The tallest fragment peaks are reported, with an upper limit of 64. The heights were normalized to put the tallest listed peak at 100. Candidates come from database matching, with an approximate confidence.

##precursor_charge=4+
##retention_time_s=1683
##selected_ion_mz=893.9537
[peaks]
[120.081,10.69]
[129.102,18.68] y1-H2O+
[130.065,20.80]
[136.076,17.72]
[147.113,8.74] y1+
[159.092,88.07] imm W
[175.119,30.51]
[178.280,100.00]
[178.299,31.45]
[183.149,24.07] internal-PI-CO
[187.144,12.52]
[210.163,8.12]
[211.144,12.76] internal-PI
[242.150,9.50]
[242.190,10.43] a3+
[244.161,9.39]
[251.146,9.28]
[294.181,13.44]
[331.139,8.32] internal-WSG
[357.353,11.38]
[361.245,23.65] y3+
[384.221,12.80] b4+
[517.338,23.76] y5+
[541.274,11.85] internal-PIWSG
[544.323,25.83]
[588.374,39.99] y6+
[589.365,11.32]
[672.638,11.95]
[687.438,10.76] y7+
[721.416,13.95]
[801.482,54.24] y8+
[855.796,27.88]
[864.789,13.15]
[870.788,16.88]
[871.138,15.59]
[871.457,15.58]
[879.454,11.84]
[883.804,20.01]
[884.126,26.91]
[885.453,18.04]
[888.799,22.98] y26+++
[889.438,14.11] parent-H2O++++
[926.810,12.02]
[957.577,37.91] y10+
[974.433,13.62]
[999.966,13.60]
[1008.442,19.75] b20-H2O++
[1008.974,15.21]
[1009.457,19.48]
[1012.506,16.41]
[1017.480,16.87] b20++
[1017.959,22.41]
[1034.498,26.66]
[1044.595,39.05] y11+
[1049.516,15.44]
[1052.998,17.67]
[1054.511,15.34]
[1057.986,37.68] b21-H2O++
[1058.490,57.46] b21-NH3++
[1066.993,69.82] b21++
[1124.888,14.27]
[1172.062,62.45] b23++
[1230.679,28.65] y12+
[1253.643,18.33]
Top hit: LGVNPTSCHGWVLGEHGDSSVPIWSGVNVAGVTLK [fairly confident]
Mods: none; Molecular formula: C159H246N44O48S; Explained intensity: 51%; Bond coverage: 13 of 34; Neutral mass: 3571.786 Da

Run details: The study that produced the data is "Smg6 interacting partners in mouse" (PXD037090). Organism: Mus musculus. The proteins were cleaved with trypsin. The mass spectrometer used was LTQ Orbitrap Elite, with HCD as the fragmentation method.